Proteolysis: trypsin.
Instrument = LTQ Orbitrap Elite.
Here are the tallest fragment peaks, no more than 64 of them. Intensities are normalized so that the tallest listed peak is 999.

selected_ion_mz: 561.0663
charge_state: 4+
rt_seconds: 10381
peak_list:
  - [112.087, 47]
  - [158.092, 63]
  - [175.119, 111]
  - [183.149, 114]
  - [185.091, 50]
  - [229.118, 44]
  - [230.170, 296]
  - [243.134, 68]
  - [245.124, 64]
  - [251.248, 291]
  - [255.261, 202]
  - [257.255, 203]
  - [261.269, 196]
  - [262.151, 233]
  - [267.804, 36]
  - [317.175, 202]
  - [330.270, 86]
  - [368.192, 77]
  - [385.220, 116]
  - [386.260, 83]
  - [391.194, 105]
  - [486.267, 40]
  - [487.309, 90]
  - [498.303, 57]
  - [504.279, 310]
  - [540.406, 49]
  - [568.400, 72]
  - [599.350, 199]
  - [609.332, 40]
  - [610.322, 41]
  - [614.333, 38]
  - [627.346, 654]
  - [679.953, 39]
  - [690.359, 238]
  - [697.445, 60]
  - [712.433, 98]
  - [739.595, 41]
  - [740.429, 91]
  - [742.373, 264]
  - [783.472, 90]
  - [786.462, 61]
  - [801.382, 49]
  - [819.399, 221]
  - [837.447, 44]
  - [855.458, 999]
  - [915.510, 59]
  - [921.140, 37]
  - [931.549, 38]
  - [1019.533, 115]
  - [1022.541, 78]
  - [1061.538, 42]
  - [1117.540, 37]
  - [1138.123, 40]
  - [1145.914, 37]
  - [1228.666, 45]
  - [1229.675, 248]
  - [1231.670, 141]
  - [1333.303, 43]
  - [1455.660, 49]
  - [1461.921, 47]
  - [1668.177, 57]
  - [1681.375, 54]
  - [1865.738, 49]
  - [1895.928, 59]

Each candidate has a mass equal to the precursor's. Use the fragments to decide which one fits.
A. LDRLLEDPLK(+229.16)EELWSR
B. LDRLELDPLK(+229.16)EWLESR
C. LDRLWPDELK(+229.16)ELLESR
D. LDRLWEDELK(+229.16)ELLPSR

Option B. Count the b and y ions that match: 9 for A, 12 for B, 7 for C and 5 for D.

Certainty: 99%
Assignments: 175.119 y1; 262.151 y2; 391.194 y3; 504.279 y4; 690.359 y5; 819.399 y6; 229.118 b2; 385.220 b3; 498.303 b4; 627.346 b5; 740.429 b6; 855.458 b7; 158.092 y1-NH3; 245.124 y2-NH3; 486.267 y4-H2O; 801.382 y6-H2O; 368.192 b3-NH3; 609.332 b5-H2O; 610.322 b5-NH3; 837.447 b7-H2O; 599.350 a5; 712.433 a6; 243.134 internal LE; 487.309 internal K(+229.16)E; 568.400 internal PLK(+229.16); 697.445 internal PLK(+229.16)E; 112.087 immonium R-NH3; 230.170 tag ion